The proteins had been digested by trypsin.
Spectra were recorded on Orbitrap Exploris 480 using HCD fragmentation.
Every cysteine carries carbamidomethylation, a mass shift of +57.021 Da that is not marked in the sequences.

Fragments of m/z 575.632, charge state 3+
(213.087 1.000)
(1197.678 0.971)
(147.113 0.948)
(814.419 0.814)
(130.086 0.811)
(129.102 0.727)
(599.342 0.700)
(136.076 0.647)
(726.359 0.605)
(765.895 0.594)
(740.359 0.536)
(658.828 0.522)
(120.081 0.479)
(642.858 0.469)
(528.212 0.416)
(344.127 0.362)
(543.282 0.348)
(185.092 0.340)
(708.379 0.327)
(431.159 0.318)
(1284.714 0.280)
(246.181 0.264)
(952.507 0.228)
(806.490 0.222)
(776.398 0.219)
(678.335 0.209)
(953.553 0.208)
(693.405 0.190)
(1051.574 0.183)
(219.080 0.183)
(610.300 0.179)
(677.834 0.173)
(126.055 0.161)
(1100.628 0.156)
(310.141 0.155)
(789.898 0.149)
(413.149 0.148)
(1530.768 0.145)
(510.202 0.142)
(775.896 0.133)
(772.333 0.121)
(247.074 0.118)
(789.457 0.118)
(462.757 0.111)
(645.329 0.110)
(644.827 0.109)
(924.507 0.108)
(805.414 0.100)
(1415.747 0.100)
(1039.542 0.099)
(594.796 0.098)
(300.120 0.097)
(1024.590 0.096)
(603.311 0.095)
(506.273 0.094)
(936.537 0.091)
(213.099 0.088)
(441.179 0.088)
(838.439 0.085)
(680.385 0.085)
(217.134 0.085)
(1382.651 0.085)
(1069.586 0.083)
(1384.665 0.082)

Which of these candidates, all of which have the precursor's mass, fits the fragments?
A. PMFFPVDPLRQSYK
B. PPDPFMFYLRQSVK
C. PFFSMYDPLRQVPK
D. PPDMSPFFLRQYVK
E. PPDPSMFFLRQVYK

Which one? D, PPDMSPFFLRQYVK. Matched b and y ions stand at 3 for A, 10 for B, 4 for C, 23 for D and 15 for E.

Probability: 99%
Ions assigned: 147.113 y1 | 246.181 y2 | 693.405 y5 | 806.490 y6 | 953.553 y7 | 1100.628 y8 | 1197.678 y9 | 599.342 y9²⁺ | 1284.714 y10 | 642.858 y10²⁺ | 1415.747 y11 | 708.379 y11²⁺ | 1530.768 y12 | 765.895 y12²⁺ | 814.419 y13²⁺ | 543.282 y13³⁺ | 310.141 b3 | 441.179 b4 | 528.212 b5 | 772.333 b7 | 594.796 b10²⁺ | 658.828 b11²⁺ | 740.359 b12²⁺ | 789.898 b13²⁺ | 129.102 y1-H2O | 130.086 y1-NH3 | 789.457 y6-NH3 | 936.537 y7-NH3 | 805.414 y13-H2O²⁺ | 510.202 b5-H2O | 185.092 internal SP | 213.087 internal PD | 219.080 internal MS | 247.074 internal DM | 344.127 internal PDM | 431.159 internal PDMS | 120.081 imm(F) | 136.076 imm(Y)